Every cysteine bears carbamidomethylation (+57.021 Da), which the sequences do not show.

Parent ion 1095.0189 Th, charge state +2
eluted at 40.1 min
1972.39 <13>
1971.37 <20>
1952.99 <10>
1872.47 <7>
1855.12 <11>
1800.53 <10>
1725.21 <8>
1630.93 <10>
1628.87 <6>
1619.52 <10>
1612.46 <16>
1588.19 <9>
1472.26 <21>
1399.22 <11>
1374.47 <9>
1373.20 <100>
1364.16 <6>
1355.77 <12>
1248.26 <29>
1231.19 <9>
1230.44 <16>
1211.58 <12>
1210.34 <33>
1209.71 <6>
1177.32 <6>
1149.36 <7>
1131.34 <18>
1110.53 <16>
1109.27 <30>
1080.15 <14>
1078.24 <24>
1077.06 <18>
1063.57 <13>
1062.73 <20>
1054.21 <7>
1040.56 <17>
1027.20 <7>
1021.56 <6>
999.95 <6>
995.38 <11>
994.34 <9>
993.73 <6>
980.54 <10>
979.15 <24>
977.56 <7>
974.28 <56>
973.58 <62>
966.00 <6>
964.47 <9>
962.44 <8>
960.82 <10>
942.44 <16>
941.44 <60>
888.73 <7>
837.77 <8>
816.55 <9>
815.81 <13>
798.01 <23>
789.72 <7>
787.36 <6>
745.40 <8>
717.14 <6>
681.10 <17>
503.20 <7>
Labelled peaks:
mz,ion
994.34,y9
1109.27,y10 +D
1210.34,y11 +T
1373.20,y12 +Y
1472.26,y13 +V
1619.52,y14 +F
973.58,y17 2+ +PET
717.14,b6
979.15,b8 +VY
1080.15,b9 +T
1399.22,b12 +DGM(ox)
1612.46,b14 +NV
1872.47,b16 +ME
1971.37,b17 +V
798.01,b7-H2O
1177.32,b10-H2O
1972.39,b17 iso1
Candidate peptides: {"ELPETFVYTDGM(ox)NVMEVAK": "90%", "ELPETFVYTDGMNVM(ox)EVAK": "10%"}
These differ only in where the modification sits.
Modifications: oxidation on M12
Calculated monoisotopic mass: 2188.0068 Da
Error: +7.5 ppm
Share of listed intensity explained: 40%
Cleavages seen: 11 of 18
Source protein: Translation initiation factor IF-2 (infB, A0A2T5IKA0)
Location: 233-251
Taxon: Trichococcus patagoniensis
Residues the ladder does not order: E1-L2, P3-T5, G11-M12, N13-V14, M15-E16, A18-K19

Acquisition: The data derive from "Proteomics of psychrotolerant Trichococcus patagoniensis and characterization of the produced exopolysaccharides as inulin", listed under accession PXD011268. The biological source of the sample is Trichococcus patagoniensis. The proteins underwent trypsin digestion. Tandem mass spectra were obtained on LTQ Orbitrap by means of CID fragmentation. Fragment m/z values are accurate only to about 0.5.